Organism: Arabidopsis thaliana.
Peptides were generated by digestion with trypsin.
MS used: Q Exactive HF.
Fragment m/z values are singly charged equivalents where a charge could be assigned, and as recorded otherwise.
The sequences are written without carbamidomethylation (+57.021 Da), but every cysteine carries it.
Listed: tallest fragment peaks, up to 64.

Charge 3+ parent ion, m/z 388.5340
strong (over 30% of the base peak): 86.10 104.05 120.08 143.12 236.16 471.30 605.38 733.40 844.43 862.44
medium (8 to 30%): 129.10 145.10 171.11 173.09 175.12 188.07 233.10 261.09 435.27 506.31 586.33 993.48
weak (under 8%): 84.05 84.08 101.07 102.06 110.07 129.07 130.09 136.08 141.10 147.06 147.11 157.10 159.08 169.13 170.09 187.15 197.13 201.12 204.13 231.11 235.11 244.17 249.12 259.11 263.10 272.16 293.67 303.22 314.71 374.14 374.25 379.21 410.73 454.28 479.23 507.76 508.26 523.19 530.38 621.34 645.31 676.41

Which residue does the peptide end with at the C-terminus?
R, arginine.

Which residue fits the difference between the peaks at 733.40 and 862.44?
They sit 129.04 apart, and that matches glutamate (E) (residue mass 129.04).

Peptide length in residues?
10 residues in total.

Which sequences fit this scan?
GLMEFDPAKR, probability 99%

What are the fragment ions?
84.05 Imm-E-18 | 84.08 Imm-K-17 | 86.10 Imm-L/I | 102.06 Imm-E | 104.05 Imm-M | 120.08 Imm-F | 143.12 a2 | 171.11 b2 | 175.12 y1 | 233.10 internal ME-28 | 235.11 internal FD-28 | 236.16 y4^2 | 261.09 internal ME | 263.10 internal FD | 293.67 y5^2 | 303.22 y2 | 374.25 y3 | 454.28 y4-17 | 471.30 y4 | 523.19 internal MEFD | 586.33 y5 | 733.40 y6 | 844.43 y7-18 | 862.44 y7 | 993.48 y8

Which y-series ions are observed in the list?
y1, y2, y3, y4, y5, y6, y7 and y8.

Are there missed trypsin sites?
The chain stayed uncut after K9, which makes 1.

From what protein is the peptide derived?
Dual specificity protein kinase YAK1 homolog (YAK1, Q8RWH3), residues 443 to 452; it is shared, with other genes numbering 2.

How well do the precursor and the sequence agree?
Expected m/z 388.5341; deviation -0.3 ppm.